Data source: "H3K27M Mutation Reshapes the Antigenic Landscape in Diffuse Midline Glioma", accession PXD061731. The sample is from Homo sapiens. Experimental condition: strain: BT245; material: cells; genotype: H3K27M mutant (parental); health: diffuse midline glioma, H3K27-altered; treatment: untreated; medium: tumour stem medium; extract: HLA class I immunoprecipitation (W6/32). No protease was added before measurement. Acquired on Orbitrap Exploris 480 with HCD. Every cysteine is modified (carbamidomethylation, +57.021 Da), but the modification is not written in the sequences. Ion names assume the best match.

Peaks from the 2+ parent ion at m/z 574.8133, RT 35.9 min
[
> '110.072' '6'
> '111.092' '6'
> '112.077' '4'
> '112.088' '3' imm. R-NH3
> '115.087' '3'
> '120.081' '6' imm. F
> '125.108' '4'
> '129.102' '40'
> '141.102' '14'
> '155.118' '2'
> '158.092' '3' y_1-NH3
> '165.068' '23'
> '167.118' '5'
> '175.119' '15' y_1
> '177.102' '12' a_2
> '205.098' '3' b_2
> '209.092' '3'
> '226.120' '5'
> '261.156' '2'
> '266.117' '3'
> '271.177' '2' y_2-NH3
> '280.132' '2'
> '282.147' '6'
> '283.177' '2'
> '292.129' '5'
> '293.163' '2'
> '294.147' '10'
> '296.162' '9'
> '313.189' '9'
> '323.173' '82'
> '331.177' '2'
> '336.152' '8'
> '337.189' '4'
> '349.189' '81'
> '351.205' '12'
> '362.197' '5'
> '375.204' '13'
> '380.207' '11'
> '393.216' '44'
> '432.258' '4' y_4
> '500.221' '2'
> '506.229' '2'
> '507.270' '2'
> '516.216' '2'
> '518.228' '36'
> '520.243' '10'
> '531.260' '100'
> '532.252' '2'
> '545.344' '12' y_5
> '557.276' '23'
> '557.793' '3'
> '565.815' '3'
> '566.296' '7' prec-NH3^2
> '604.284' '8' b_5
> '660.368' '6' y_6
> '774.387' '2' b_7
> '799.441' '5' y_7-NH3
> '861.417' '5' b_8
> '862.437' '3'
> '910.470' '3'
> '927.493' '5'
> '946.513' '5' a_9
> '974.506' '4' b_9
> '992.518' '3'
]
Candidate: GFQRDLGSLR, fairly confident, 90%
Molecular formula: C49H81N17O15; Precursor mass error: +2.0 ppm; Intensity explained: 14%; Backbone bonds with an ion: 7 of 9; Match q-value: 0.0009; Neutral mass: 1147.612 Da; Residues the ladder does not order: G1-F2, Q3-R4